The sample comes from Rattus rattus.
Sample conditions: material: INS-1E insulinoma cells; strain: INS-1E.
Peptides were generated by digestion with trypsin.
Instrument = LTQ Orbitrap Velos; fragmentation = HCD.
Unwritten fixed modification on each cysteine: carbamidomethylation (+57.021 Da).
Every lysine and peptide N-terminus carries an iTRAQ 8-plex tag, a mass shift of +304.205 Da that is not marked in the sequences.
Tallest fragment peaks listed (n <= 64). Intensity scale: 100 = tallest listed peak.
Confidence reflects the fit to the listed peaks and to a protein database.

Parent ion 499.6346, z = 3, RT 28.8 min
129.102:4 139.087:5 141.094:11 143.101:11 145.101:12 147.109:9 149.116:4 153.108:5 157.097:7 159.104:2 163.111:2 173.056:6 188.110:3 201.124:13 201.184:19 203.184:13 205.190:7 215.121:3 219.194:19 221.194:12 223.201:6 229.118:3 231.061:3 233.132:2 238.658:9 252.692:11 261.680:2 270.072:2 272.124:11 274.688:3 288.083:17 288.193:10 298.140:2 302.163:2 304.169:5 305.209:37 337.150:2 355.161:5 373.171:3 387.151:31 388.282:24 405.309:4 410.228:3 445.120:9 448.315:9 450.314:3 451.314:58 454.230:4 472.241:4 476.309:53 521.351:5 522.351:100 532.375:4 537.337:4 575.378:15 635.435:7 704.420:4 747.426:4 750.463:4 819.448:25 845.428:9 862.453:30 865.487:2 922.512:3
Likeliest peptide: TDNLVQAK
Confidence: tentative
Close rivals: DLVDWLK (speculative)
The fragments do not clearly separate these candidates.
Assigned peaks (top candidate):
129.102 4 none
139.087 5 none
141.094 11 none
143.101 11 none
145.101 12 none
147.109 9 none
149.116 4 none
153.108 5 none
157.097 7 none
159.104 2 none
163.111 2 none
173.056 6 none
188.110 3 none
201.124 13 none
201.184 19 none
203.184 13 none
205.190 7 none
215.121 3 none
219.194 19 none
221.194 12 none
223.201 6 none
229.118 3 none
231.061 3 none
233.132 2 none
238.658 9 none
252.692 11 none
261.680 2 y2(2+)
270.072 2 none
272.124 11 none
274.688 3 none
288.083 17 none
288.193 10 y5(3+)
298.140 2 none
302.163 2 none
304.169 5 none
305.209 37 intact tag
337.150 2 none
355.161 5 none
373.171 3 none
387.151 31 none
388.282 24 none
405.309 4 none
410.228 3 none
445.120 9 none
448.315 9 none
450.314 3 none
451.314 58 y1
454.230 4 none
472.241 4 none
476.309 53 none
521.351 5 none
522.351 100 y2
532.375 4 none
537.337 4 y7-18(2+)
575.378 15 none
635.435 7 none
704.420 4 none
747.426 4 none
750.463 4 none
819.448 25 none
845.428 9 none
862.453 30 none
865.487 2 none
922.512 3 none